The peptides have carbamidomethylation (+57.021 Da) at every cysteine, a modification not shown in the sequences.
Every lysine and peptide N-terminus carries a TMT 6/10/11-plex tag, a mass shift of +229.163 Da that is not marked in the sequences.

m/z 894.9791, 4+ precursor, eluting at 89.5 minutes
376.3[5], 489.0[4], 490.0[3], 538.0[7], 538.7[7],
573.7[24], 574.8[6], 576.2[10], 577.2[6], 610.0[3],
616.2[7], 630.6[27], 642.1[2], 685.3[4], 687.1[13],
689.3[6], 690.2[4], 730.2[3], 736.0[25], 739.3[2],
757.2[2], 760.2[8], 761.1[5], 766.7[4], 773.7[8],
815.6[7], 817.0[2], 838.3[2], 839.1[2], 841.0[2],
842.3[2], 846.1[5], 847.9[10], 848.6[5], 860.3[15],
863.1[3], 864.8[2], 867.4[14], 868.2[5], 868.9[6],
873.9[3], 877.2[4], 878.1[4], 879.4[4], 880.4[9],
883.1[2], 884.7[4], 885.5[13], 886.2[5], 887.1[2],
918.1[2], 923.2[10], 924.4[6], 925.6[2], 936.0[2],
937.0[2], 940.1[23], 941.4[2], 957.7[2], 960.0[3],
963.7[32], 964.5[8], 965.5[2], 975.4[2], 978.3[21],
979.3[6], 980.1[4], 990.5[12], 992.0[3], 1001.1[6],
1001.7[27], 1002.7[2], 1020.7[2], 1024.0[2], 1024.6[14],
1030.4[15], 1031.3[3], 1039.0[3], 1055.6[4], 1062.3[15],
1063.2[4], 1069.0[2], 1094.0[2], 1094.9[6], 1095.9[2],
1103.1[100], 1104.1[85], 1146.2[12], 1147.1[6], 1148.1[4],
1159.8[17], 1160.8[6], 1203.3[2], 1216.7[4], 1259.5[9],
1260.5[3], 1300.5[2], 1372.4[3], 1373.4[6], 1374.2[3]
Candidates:
1. DTGISCDPALLPEPNHVMLNHLYALSIK [0.99]
PTMs: only the fixed ones
Chemical formula: C154[13C]8H260N38[15N]2O46S2
Calculated mass: 3575.8886 Da
Mass error: -0.4 ppm
Explained intensity: 38%
Bonds covered: 12 of 27
Protein: 5'-AMP-activated protein kinase subunit beta-1 (Prkab1, Q9R078)
Location: 218-245
Measured neutral mass: 3575.887 Da
Assigned peaks:
576.2: y3 +SIK
689.3: y4 +L
760.2: y5 +A
941.4: y14++
990.5: y15++ +P
1103.1: y17++ +PE
1159.8: y18++ +L
867.4: y21+++ +PAL
616.2: b4
978.3: b7 +SCD
1146.2: b9 +PA
573.7: b9++
1259.5: b10 +L
885.5: b22+++
963.7: b24+++ +YA
1030.4: b26+++ +LS
761.1: y5 13C
979.3: b7 13C
1147.1: b9 13C
1260.5: b10 13C

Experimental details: The sample derives from Mus musculus. Proteins were proteolysed with trypsin. Fragmentation technique: CID. Fragment m/z values are accurate only to about 0.5.